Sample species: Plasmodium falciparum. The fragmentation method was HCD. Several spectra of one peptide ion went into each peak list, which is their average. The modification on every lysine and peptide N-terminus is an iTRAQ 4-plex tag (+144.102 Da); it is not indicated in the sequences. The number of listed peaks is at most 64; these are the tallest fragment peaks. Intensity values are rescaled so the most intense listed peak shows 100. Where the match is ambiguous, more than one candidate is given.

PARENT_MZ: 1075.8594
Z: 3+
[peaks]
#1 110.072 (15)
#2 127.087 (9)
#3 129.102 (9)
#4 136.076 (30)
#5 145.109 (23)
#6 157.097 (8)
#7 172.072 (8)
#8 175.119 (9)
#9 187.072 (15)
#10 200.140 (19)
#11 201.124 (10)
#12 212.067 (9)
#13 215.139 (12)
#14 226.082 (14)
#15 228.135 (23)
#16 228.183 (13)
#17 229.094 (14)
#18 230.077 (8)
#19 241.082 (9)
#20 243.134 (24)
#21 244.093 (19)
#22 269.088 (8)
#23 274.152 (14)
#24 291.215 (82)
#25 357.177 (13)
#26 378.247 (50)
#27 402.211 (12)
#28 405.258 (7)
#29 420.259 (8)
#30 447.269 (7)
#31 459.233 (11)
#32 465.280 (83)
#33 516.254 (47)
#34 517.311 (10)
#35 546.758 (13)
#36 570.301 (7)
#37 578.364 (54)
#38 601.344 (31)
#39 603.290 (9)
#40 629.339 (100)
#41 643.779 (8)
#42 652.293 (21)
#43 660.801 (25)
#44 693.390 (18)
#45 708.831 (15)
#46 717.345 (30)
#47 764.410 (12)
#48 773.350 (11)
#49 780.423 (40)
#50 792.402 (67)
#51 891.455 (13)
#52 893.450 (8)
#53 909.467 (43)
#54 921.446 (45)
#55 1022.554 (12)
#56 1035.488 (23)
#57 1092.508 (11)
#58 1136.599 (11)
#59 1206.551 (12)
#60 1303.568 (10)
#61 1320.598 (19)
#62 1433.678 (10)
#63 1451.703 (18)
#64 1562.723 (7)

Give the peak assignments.
| m/z | ion |
|---|---|
| 291.215 | y1+ |
| 378.247 | y2+ |
| 465.280 | y3+ |
| 578.364 | y4+ |
| 693.390 | y5+ |
| 780.423 | y6+ |
| 909.467 | y7+ |
| 1022.554 | y8+ |
| 1136.599 | y9+ |
| 1451.703 | y12+ |
| 274.152 | b1+ |
| 402.211 | b2+ |
| 459.233 | b3+ |
| 516.254 | b4+ |
| 629.339 | b5+ |
| 792.402 | b6+ |
| 921.446 | b7+ |
| 1035.488 | b8+ |
| 1092.508 | b9+ |
| 1206.551 | b10+ |
| 1320.598 | b11+ |
| 1433.678 | b12+ |
| 1562.723 | b13+ |
| 447.269 | y3-H2O+ |
| 891.455 | y7-H2O+ |
| 717.345 | y12-H2O++ |
| 1303.568 | b11-NH3+ |
| 601.344 | a5+ |
| 764.410 | a6+ |
| 893.450 | a7+ |
| 129.102 | int(VG-CO) |
| 157.097 | int(VG) |
| 172.072 | int(NG) |
| 187.072 | int(GE) |
| 200.140 | int(NI-CO) |
| 201.124 | int(IS) |
| 215.139 | int(IE-CO) |
| 226.082 | int(EN-H2O) |
| 228.135 | int(NI) |
| 229.094 | int(NN) |
| 243.134 | int(IE) |
| 244.093 | int(EN) |
| 357.177 | int(NIE) |
| 136.076 | imm. Y |
| 145.109 | intact tag |

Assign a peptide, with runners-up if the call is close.
EQGGLYENGNNIEIVGEENIESDISSK 0.99

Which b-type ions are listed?
b1, b2, b3, b4, b5, b6, b7, b8, b9, b10, b11, b12 and b13.

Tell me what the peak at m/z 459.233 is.
The signal at m/z 459.233 corresponds to b3+, namely the first 3 residues (EQG), charge 1+.